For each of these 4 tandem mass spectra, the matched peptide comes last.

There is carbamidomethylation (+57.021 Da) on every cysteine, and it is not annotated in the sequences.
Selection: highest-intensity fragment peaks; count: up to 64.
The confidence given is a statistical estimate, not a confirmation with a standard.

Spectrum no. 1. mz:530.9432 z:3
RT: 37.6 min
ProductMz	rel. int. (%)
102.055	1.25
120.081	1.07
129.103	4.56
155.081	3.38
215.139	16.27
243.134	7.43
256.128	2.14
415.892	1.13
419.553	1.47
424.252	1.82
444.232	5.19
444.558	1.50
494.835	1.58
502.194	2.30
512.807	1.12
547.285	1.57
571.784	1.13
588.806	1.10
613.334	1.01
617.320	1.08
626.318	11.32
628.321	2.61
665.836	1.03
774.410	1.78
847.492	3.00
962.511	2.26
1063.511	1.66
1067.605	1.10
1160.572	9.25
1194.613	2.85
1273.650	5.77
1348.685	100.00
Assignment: LEPGTMDSIRSSKLG
Est. probability: 90%
Elemental formula: C66H115N19O24S
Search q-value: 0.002
Interpreted peaks: y8 847.492, y8++ 424.252, y9 962.511, y10++ 547.285, y11 1194.613, y12++ 626.318, y13 1348.685, b2 243.134, y11-H2O++ 588.806, y12-H2O++ 617.320, y13-H2O++ 665.836, a2 215.139, int(PG) 155.081, int(PGT) 256.128, int(PGTMD) 502.194, imm E 102.055

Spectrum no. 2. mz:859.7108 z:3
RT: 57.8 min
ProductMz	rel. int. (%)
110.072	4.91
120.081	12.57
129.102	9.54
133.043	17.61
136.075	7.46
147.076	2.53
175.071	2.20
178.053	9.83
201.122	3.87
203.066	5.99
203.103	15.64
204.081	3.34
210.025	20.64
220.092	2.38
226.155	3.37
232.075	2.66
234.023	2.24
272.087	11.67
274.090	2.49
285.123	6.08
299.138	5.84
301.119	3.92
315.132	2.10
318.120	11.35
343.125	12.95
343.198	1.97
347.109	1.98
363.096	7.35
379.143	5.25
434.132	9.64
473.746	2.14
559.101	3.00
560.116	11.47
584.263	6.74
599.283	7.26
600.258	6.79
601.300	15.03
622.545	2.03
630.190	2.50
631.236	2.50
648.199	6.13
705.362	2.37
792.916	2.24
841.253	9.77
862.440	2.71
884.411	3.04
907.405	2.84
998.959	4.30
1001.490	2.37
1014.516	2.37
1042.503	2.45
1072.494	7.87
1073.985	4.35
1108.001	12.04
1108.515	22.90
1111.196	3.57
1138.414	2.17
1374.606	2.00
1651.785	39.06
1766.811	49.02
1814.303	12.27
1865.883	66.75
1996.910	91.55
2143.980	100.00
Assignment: SDCAFMVDNEAIYDICRRNLD
Est. probability: 90%
Elemental formula: C106H165N31O38S3
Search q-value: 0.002
Interpreted peaks: y7++ 473.746, y13 1651.785, y14 1766.811, y15 1865.883, y16 1996.910, y16++ 998.959, y17 2143.980, y17++ 1072.494, y18++ 1108.001, b2 203.066, b3 363.096, b4 434.132, a2 175.071, int(CA-CO) 204.081, int(CA) 232.075, int(CAF) 379.143, imm F 120.081, imm C(cam) 133.043, imm Y 136.075

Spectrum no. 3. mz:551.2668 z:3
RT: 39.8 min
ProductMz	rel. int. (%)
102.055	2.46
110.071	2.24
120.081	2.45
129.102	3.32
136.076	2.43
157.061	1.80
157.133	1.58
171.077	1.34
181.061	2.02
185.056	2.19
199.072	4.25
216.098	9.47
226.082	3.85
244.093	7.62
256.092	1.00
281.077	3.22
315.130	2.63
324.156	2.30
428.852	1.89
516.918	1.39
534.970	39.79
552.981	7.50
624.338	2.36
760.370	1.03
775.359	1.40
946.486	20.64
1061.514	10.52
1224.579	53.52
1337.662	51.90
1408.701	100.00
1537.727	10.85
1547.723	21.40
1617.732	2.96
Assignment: NEAIYDICRRNLD
Est. probability: 99%
Elemental formula: C68H110N22O24S
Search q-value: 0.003
Interpreted peaks: y7 946.486, y8 1061.514, y9 1224.579, y10 1337.662, y11 1408.701, b2 244.093, b3 315.130, y12-H2O++ 760.370, b2-H2O 226.082, a2 216.098, imm E 102.055, imm Y 136.076

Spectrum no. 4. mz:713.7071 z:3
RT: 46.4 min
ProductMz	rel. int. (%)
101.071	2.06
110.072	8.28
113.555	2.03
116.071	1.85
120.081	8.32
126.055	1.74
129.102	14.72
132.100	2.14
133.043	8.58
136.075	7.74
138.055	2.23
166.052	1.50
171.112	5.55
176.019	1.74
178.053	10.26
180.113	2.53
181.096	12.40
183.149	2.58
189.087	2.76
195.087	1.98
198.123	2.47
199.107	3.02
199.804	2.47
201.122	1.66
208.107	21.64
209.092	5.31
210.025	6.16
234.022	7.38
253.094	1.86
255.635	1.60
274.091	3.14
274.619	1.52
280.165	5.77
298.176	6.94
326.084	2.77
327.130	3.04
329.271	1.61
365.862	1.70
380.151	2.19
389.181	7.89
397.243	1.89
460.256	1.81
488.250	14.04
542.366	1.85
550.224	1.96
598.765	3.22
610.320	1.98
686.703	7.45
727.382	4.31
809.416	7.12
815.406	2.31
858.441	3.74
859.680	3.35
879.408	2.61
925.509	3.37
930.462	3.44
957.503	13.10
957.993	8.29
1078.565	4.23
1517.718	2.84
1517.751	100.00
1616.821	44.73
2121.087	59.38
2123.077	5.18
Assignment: QPPTVVPGGDLAKVQRAVCM(ox)
Est. probability: 90%
Elemental formula: C91H155N27O28S2
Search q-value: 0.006
Interpreted peaks: y1 166.052, y2 326.084, y7 879.408, y9 1078.565, y14 1517.751, y15 1616.821, y16++ 858.441, y18++ 957.503, b2-H2O 208.107, b2-NH3 209.092, b10-H2O 930.462, a1 101.071, a2 198.123, int(AV) 171.112, int(PT-H2O) 181.096, int(PT) 199.107, int(TV) 201.122, int(PTV-H2O) 280.165, int(PTV) 298.176, int(PGGD) 327.130, int(PTVV) 397.243, imm C(cam) 133.043

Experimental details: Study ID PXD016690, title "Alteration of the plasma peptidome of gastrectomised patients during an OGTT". Sample from Homo sapiens. No enzymatic digestion preceded the measurement of these peptides. The mass spectrometer was Q Exactive.